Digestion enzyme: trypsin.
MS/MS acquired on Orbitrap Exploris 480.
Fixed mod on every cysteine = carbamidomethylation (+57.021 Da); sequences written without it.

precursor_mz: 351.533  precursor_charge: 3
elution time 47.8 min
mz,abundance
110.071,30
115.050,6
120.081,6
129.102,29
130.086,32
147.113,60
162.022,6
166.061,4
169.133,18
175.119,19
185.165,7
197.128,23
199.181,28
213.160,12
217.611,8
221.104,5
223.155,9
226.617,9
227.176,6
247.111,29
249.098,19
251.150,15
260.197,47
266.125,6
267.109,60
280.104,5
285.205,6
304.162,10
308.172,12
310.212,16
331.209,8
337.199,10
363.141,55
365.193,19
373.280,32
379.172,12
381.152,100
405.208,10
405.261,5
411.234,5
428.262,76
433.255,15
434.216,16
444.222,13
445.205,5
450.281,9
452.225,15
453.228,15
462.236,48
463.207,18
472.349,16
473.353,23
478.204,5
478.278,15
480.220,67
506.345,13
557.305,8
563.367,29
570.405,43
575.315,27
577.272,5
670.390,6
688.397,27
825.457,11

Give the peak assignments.
| m/z | ion |
|---|---|
| 175.119 | y1 +R |
| 304.162 | y2 +E |
| 405.208 | y3 +T |
| 462.236 | y4 +G |
| 575.315 | y5 +I |
| 688.397 | y6 +I |
| 825.457 | y7 +H |
| 115.050 | b2 +GG |
| 365.193 | b4 +LH |
| 478.278 | b5 +I |
| 444.222 | y4-18 |
| 445.205 | y4-17 |
| 557.305 | y5-18 |
| 670.390 | y6-18 |
| 337.199 | a4 |
| 450.281 | a5 |
| 110.071 | H immonium |

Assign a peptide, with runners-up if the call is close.
1. GGLHIIGTER [very strong, 99%]

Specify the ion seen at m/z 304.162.
The peak at m/z 304.162 is assigned to y2, which represents the last 2 residues (ER), charge 1+.

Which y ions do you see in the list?
y1, y2, y3, y4, y5, y6 and y7.